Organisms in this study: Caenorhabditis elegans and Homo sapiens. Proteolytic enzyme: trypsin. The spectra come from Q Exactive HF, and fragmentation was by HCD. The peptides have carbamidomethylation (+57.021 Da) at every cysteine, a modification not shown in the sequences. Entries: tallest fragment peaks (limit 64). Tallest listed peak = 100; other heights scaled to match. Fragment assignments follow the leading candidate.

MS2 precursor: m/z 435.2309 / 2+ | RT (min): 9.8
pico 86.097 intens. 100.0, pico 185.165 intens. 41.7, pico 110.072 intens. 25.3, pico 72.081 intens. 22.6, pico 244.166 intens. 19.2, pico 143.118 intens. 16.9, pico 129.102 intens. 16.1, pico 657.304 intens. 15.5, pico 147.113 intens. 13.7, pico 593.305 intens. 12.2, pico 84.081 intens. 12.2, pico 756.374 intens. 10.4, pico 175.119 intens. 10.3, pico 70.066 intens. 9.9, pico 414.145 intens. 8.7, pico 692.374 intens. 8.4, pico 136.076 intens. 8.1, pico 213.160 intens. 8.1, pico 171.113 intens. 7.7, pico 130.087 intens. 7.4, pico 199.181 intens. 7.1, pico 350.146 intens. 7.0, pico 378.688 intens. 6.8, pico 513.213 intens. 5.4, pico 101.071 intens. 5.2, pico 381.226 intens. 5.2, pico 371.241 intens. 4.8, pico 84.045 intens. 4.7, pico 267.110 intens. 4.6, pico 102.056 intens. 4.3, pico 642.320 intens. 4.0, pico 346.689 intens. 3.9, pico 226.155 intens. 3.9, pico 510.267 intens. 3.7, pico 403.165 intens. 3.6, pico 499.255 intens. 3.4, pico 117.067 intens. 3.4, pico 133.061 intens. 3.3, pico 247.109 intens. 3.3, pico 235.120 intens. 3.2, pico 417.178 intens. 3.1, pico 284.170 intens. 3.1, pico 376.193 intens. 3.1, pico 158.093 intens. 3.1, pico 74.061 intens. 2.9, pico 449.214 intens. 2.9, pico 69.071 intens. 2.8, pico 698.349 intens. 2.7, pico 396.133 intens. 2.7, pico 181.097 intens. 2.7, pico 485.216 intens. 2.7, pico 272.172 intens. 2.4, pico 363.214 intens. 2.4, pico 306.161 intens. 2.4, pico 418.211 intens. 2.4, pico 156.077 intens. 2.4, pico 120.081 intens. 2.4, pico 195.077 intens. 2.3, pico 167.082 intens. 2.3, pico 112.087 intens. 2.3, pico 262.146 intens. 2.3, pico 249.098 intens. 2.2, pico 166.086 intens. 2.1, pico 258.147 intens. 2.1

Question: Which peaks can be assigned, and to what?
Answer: 147.113 -> y1 | 244.166 -> y2 | 381.226 -> y3 | 510.267 -> y4 | 657.304 -> y5 | 756.374 -> y6 | 378.688 -> y6++ | 213.160 -> b2 | 129.102 -> y1-H2O | 130.087 -> y1-NH3 | 226.155 -> y2-H2O | 363.214 -> y3-H2O | 593.305 -> y5-CH4SO | 692.374 -> y6-CH4SO | 346.689 -> y6-CH4SO++ | 185.165 -> a2 | 235.120 -> internal HP | 247.109 -> internal VM[+15.9949] | 249.098 -> internal EH-H2O | 267.110 -> internal EH | 396.133 -> internal M[+15.9949]EH-H2O | 414.145 -> internal M[+15.9949]EH | 513.213 -> internal VM[+15.9949]EH | 70.066 -> imm. P | 72.081 -> imm. V | 84.045 -> imm. E-H2O | 84.081 -> imm. K-NH3 | 86.097 -> imm. L/I | 102.056 -> imm. E | 110.072 -> imm. H

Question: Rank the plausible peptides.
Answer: IVM[+15.9949]EHPK
Probability correct: 99%

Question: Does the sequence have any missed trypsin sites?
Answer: Zero.

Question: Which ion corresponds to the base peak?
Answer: That's imm. L/I at m/z 86.097, in other words the immonium ion of leucine or isoleucine.

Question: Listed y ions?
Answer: y1, y2, y3, y4, y5 and y6.

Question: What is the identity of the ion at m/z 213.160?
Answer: Peak at m/z 213.160, assigned b2: the first 2 residues (IV), charge 1+.